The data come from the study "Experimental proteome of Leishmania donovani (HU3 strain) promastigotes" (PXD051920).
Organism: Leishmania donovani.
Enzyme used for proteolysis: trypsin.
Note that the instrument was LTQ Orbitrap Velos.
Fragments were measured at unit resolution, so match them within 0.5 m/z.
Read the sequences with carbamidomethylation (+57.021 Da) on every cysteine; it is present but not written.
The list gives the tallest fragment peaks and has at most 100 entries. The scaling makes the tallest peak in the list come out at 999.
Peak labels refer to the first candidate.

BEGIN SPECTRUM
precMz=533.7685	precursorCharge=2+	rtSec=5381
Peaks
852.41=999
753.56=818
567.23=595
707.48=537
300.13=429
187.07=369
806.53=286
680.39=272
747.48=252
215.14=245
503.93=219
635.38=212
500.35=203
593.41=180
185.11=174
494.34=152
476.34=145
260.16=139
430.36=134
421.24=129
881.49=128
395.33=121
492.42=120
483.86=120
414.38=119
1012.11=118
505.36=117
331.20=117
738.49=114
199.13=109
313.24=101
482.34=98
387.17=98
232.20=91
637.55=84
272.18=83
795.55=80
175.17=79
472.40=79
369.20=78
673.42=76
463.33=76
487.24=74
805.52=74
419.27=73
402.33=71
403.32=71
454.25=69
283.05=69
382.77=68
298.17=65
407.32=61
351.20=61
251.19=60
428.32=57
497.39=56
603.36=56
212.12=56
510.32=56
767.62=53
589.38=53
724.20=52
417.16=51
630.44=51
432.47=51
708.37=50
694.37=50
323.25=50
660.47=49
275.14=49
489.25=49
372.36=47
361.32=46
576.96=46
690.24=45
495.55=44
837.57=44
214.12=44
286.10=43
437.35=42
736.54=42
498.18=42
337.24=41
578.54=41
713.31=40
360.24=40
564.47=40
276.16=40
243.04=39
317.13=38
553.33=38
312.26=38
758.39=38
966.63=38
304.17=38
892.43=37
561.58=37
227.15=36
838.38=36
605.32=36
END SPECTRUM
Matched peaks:
175.17	y1
232.20	y2
395.33	y3
510.32	y4
567.23	y5
680.39	y6
852.41	y8
215.14	b2
272.18	b3
387.17	b4
500.35	b5
892.43	b9
214.12	y2-H2O
369.20	b4-H2O
482.34	b5-H2O
187.07	a2
Matches: {"TLGDLGDYGR": "99%"}
Modified residues: none
Molecular formula: C45H71N13O17
Calculated monoisotopic mass: 1065.5091 Da
Matched intensity: 30%
Bonds covered: 8 of 9
From protein: Mitochondrial intermediate peptidase, putative (CGC20_27700, A0A3Q8IKU0)
Protein positions: 562-571
Taxon: Leishmania donovani
Order not shown by the fragments: T1-L2